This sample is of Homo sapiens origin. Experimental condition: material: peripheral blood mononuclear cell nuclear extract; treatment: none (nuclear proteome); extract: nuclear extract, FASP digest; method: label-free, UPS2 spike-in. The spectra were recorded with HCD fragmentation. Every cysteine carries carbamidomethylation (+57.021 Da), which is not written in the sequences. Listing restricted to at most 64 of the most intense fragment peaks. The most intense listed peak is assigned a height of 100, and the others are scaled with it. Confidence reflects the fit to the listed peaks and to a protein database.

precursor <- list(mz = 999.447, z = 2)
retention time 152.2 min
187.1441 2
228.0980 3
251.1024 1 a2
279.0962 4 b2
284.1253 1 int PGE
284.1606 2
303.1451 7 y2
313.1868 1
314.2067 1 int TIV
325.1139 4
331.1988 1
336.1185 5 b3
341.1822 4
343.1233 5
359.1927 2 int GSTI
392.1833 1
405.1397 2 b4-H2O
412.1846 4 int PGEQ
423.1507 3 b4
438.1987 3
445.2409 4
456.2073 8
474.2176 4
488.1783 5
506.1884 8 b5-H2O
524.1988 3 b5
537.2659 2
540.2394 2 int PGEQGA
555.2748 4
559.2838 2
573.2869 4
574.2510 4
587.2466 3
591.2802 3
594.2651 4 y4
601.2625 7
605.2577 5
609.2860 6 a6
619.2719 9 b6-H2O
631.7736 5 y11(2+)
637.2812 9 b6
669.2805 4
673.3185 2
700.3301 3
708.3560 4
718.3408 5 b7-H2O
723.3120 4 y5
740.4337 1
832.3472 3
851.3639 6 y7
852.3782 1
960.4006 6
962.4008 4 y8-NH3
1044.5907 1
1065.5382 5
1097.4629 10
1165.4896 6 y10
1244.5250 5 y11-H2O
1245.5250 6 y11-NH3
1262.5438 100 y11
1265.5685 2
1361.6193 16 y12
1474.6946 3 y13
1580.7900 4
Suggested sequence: YDGSTIVPGEQGAEYQHF 99%
Molecular formula: C89H124N22O31 | Calculated mass: 1996.8803 Da | Matched intensity: 64% | Species: Homo sapiens | Observed mass: 1996.879 Da | Residues whose order the peaks leave open: Y1-D2, G9-Q11, G12-A13, Y15-Q16, H17-F18